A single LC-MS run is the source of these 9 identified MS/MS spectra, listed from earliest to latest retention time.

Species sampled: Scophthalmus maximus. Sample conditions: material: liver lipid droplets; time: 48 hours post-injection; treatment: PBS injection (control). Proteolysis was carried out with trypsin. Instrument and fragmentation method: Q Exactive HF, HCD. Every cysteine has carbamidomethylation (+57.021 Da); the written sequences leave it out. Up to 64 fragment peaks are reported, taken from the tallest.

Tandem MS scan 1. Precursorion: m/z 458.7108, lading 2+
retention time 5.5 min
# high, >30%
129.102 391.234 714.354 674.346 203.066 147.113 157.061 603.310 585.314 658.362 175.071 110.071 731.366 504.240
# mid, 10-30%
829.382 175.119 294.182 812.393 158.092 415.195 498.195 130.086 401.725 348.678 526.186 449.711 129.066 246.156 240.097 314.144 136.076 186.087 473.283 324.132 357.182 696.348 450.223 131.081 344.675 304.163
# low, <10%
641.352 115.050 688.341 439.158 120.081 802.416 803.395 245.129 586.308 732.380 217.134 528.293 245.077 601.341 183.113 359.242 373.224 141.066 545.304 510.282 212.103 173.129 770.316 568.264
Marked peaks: 110.07 = immonium H, 120.08 = immonium F, 129.10 = y1-H2O, 130.09 = y1-NH3, 147.11 = y1, 175.07 = a2, 203.07 = b2, 217.13 = PF-CO internal, 245.08 = DE internal, 245.13 = PF internal, 294.18 = y2, 324.13 = EGH internal, 348.68 = y6-H2O^2, 373.22 = y3-H2O, 391.23 = y3, 415.20 = y7^2, 439.16 = DEGH internal, 449.71 = prec-H2O^2, 498.20 = a5, 510.28 = y4-H2O, 526.19 = b5, 528.29 = y4, 585.31 = y5, 696.35 = y6-H2O, 714.35 = y6, 770.32 = b7, 829.38 = y7
Proposed peptide: SDEGHPFK, high
Precursor neutral mass: 915.407 Da
Apparently also in the isolation window: NAQVAEER, charge 2, m/z 458.73; its peaks: 175.12 = y1, 186.09 = b2, 304.16 = y2, 314.14 = b3, 504.24 = y4, 603.31 = y5, 731.37 = y6

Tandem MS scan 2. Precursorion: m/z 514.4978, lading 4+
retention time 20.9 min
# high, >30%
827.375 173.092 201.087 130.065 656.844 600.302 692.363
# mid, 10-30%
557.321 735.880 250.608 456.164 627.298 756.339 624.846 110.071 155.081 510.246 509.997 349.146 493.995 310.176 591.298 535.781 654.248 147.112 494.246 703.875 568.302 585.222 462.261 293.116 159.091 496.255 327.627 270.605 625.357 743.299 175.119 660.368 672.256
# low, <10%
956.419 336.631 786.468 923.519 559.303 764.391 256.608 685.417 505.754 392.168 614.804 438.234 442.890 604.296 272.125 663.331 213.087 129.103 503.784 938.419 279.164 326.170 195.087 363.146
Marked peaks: 110.07 = immonium H, 159.09 = immonium W, 175.12 = y1, 195.09 = b2, 279.16 = y4^2, 293.12 = b5^2, 327.63 = b6-H2O^2, 336.63 = b6^2, 363.15 = b7-H2O^2, 438.23 = y10^3, 462.26 = y7^2, 503.78 = y8-CH4SO^2, 510.00 = prec-H2O^4, 510.25 = prec-NH3^4, 535.78 = y8^2, 557.32 = y4, 568.30 = y9-CH4SO^2, 585.22 = b5, 591.30 = y9-H2O^2, 600.30 = y9^2, 624.85 = y10-CH4SO^2, 654.25 = b6-H2O, 656.84 = y10^2, 660.37 = y11-CH4SO^2, 672.26 = b6, 685.42 = y5, 692.36 = y11^2, 735.88 = y12^2, 743.30 = b7, 764.39 = y13^2, 786.47 = y6, 923.52 = y7
Proposed peptide: HGM[Oxidation]WGSALEM[Oxidation]HTKPWVR, high
Precursor neutral mass: 2053.962 Da
Apparently also in the isolation window: AEAEMWYK, charge 2, m/z 514.23; its peaks: 147.11 = y1, 201.09 = b2, 272.13 = b3, 310.18 = y2, 496.26 = y3, 627.30 = y4, 756.34 = y5, 827.38 = y6, 956.42 = y7

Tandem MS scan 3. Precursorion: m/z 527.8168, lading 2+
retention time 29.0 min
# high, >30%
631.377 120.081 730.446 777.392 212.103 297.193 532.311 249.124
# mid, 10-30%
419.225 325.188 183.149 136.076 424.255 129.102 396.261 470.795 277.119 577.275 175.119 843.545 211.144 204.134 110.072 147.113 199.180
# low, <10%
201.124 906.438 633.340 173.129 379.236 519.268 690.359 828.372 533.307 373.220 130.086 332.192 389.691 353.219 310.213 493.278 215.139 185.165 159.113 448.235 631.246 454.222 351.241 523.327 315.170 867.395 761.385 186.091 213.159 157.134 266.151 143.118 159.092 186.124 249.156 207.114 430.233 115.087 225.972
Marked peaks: 129.10 = y1-H2O, 130.09 = y1-NH3, 147.11 = y1, 173.13 = IS-CO internal, 183.15 = PL-CO internal, 185.17 = LV-CO internal, 186.12 = y2-H2O, 201.12 = IS internal, 204.13 = y2, 211.14 = PL internal, 212.10 = b3, 213.16 = LV internal, 297.19 = a4, 310.21 = PLV internal, 315.17 = y3-NH3, 325.19 = b4, 332.19 = y3, 396.26 = a5, 419.23 = y4, 424.26 = b5, 470.80 = y9^2, 523.33 = b6, 532.31 = y5, 631.38 = y6, 730.45 = y7
Proposed peptide: GGPLVVISQGK, high
Precursor neutral mass: 1053.619 Da

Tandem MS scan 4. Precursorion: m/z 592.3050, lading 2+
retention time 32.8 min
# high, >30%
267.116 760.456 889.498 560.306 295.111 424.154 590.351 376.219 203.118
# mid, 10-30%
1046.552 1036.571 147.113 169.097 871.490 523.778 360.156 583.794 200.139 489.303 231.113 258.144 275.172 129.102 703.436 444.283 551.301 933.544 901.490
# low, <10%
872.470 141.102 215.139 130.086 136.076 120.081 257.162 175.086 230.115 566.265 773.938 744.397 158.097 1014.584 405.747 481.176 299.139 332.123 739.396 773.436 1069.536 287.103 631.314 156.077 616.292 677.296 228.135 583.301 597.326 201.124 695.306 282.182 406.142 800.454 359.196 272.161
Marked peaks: 120.08 = immonium F, 129.10 = y1-H2O, 130.09 = y1-NH3, 147.11 = y1, 215.14 = LT internal, 230.12 = TQ internal, 231.11 = b2-CH4SO, 257.16 = y2-H2O, 258.14 = y2-NH3, 267.12 = a2, 272.16 = GLT internal, 275.17 = y2, 295.11 = b2, 359.20 = y3-NH3, 360.16 = b3-CH4SO, 376.22 = y3, 406.14 = b3-H2O, 424.15 = b3, 481.18 = b4, 489.30 = y4, 560.31 = prec-CH4SO^2, 583.30 = prec-H2O^2, 583.79 = prec-NH3^2, 590.35 = y5, 677.30 = b6-H2O, 695.31 = b6, 703.44 = y6, 744.40 = b7-CH4SO, 760.46 = y7, 871.49 = y8-H2O, 872.47 = y8-NH3, 889.50 = y8, 1036.57 = y9
Proposed peptide: M[Oxidation]FEGLTLTQK, high
Precursor neutral mass: 1182.595 Da

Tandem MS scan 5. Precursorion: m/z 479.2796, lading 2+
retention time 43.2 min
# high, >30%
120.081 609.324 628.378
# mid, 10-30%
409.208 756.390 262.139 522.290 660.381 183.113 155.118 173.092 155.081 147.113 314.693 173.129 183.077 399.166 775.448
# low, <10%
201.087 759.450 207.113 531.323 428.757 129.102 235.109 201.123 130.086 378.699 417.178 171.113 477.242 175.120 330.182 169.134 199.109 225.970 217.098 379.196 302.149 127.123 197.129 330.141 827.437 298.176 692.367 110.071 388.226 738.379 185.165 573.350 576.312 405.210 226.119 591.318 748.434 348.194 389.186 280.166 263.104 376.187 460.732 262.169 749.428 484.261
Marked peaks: 171.11 = a2, 175.12 = y1, 199.11 = b2, 280.17 = b3-H2O, 298.18 = b3, 428.76 = y7^2, 573.35 = y4, 660.38 = y5, 759.45 = y6
Proposed peptide: TPVSWLVR, fairly high
Precursor neutral mass: 956.545 Da
Apparently also in the isolation window: EAFSLFDK, charge 2, m/z 478.74; its peaks: 147.11 = y1, 201.09 = b2, 262.14 = y2, 409.21 = y3, 522.29 = y4, 609.32 = y5, 756.39 = y6

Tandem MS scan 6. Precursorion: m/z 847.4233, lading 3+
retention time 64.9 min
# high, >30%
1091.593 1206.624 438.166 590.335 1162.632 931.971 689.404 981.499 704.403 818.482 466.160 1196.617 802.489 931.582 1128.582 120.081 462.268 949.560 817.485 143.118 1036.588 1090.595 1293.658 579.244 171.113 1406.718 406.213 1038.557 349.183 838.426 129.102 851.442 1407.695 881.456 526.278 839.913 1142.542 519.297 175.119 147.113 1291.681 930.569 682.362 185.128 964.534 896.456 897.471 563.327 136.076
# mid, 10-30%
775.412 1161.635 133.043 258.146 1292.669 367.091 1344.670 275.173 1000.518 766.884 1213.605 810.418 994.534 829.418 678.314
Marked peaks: 120.08 = immonium F, 129.10 = y1-H2O, 133.04 = immonium C(cam), 147.11 = y1, 185.13 = b2, 258.15 = y2-NH3, 275.17 = y2, 406.21 = y3, 519.30 = y4, 563.33 = b5, 590.34 = y5, 689.40 = y6, 775.41 = b7, 802.49 = y7, 829.42 = b8-NH3, 949.56 = y8, 1000.52 = b10, 1036.59 = y9, 1128.58 = b11, 1196.62 = y10, 1344.67 = b13
Proposed peptide: IALQHPDAPGQSECSFLVALMQK, high
Precursor neutral mass: 2539.248 Da
Apparently also in the isolation window: GAGTDEACLIEILSSR, charge 2, m/z 846.42; its peaks: 175.12 = y1, 349.18 = y3, 462.27 = y4, 930.57 = y8, 1090.60 = y9, 1161.64 = y10

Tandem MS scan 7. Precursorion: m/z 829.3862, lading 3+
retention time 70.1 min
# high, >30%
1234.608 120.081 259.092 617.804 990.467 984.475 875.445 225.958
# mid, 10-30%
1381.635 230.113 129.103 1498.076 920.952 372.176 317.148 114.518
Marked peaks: 120.08 = immonium F, 259.09 = b2, 372.18 = b3, 617.80 = y10^2, 875.45 = y7, 984.48 = y17^2, 990.47 = y8, 1234.61 = y10, 1381.64 = y11
Proposed peptide: EEIFGPVM[Oxidation]SVM[Oxidation]PFDTEEEVLR, fairly high
Precursor neutral mass: 2485.137 Da

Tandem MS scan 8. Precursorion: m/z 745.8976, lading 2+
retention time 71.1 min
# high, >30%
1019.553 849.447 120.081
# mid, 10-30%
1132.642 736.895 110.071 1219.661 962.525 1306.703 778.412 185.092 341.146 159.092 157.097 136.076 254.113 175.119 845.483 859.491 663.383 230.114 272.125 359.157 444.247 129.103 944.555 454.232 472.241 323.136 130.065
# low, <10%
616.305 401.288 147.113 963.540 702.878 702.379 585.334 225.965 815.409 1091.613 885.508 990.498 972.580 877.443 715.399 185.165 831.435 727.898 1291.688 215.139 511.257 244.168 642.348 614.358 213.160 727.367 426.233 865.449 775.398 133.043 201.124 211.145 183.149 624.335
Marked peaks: 120.08 = immonium F, 157.10 = a2, 175.12 = y1, 185.09 = b2, 201.12 = SL internal, 254.11 = b3-H2O, 272.13 = b3, 341.15 = b4-H2O, 359.16 = b4, 401.29 = y3, 444.25 = a5, 454.23 = b5-H2O, 472.24 = b5, 511.26 = b6-H2O, 624.34 = b7-H2O, 642.35 = b7, 663.38 = y5, 702.38 = y13^2, 702.88 = y13^2 M+1, 736.90 = prec-H2O^2, 778.41 = y6, 831.44 = y7-H2O, 849.45 = y7, 962.53 = y8, 1019.55 = y9, 1132.64 = y10, 1219.66 = y11, 1306.70 = y12
Proposed peptide: SPSSLGLADFDLLR, high
Precursor neutral mass: 1489.781 Da

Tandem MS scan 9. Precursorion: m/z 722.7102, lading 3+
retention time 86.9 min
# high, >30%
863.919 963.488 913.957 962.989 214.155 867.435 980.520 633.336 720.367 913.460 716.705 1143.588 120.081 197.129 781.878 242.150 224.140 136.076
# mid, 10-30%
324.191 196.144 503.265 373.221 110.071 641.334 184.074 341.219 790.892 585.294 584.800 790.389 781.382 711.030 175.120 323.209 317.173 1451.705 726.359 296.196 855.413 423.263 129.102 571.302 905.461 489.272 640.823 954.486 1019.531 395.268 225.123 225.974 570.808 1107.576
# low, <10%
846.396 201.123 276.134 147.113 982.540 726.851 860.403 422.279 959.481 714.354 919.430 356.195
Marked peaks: 110.07 = immonium H, 120.08 = immonium F, 136.08 = immonium Y, 175.12 = y1, 214.16 = a2, 224.14 = b2-H2O, 225.12 = b2-NH3, 242.15 = b2, 276.13 = FQ internal, 317.17 = y5^2, 323.21 = b3-H2O, 324.19 = b3-NH3, 341.22 = b3, 356.20 = y3-NH3, 373.22 = y3, 422.28 = b4-H2O, 423.26 = b4-NH3, 503.27 = b9-H2O^2, 584.80 = b10-H2O^2, 585.29 = b10-NH3^2, 633.34 = y5, 640.82 = y10^2, 641.33 = b11-H2O^2, 716.71 = prec-H2O^3, 720.37 = y6, 726.36 = y12^2, 781.38 = y13-H2O^2, 781.88 = y13-NH3^2, 790.39 = y13^2, 790.89 = y13^2 M+1, 855.41 = y14-NH3^2, 863.92 = y14^2, 867.44 = y7, 913.46 = y15^2, 913.96 = y15^2 M+1, 954.49 = y16-NH3^2, 962.99 = y16^2, 963.49 = y8-NH3, 980.52 = y8, 1019.53 = y17^2, 1143.59 = y9, 1451.71 = y12
Proposed peptide: QLVVFQGNHYLFSPYPTR, high
Precursor neutral mass: 2165.109 Da